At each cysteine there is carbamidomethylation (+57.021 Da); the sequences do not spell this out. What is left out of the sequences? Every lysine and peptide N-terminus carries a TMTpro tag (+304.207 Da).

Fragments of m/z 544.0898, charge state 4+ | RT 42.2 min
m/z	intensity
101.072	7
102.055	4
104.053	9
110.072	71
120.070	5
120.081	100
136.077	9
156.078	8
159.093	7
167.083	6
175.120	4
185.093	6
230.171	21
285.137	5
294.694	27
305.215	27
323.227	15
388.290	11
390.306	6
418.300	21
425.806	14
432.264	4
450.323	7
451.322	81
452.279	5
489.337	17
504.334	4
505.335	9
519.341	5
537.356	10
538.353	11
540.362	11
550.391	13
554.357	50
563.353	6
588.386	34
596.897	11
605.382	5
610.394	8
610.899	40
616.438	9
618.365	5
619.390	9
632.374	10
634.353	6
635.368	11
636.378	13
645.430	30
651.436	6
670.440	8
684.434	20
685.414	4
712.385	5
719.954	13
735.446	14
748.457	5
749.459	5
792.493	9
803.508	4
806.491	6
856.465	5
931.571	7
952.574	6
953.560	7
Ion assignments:
451.322 y1
588.386 y2
294.694 y2^2
735.446 y3
806.491 y4
953.560 y5
418.300 b1
425.806 b2^2
554.357 b4^2
610.899 b5^2
684.434 b6^2
719.954 b7^2
390.306 a1
285.137 internal FH
101.072 imm(Q)
102.055 imm(E)
110.072 imm(H)
120.081 imm(F)
305.215 tag ion
Peptide call: LKQELFAFHK (99%)
Monoisotopic mass: 2172.3241 Da | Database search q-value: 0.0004 | Protein: Lethal(2) giant larvae protein homolog 1 (Llgl1, Q80Y17) | Residues: 18-27 | Species: Mus musculus | Order not shown by the fragments: Q3-E4

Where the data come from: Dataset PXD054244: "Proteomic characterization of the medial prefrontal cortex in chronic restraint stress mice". The sample originates from Mus musculus. Sample details: material: medial prefrontal cortex. The enzyme used for digestion was trypsin. Note that the instrument was Orbitrap Fusion Lumos.